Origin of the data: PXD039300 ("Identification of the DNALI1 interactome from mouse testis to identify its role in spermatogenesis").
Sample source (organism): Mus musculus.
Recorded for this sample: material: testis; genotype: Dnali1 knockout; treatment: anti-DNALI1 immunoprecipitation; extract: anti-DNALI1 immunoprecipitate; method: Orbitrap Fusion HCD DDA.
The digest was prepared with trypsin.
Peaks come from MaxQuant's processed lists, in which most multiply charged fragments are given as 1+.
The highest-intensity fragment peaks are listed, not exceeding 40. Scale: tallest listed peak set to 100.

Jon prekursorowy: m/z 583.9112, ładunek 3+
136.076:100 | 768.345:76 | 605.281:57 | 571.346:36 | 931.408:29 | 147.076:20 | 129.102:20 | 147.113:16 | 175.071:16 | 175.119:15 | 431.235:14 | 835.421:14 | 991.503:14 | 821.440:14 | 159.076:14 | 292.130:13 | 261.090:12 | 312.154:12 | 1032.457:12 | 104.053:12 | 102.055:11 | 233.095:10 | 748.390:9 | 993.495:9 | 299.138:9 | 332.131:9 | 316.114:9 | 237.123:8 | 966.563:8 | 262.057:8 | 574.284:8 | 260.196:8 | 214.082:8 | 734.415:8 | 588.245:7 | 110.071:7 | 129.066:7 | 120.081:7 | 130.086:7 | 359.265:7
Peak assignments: 175.119 y1+ +R, 431.235 y3+ +QQ, 605.281 y4+ +C[+71.0371], 768.345 y5+ +Y, 931.408 y6+ +Y, 1032.457 y7+ +T, 261.090 b2+ +ME, 332.131 b3+ +A, 233.095 a2+, 316.114 internal AED, 102.055 immonium E, 104.053 immonium M, 136.076 immonium Y
Top candidate: MEAEDAATYYC[+71.0371]QQR
Est. probability: 90%
Modified residues: propionamide on C11
Molecular formula: C72H108N20O27S2
Theoretical neutral mass: 1748.7134 Da
Precursor error: -0.9 ppm
Bonds covered: 8 of 13
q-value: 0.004
Precursor neutral mass: 1748.712 Da
Residues whose order the peaks leave open: M1-E2, E4-A7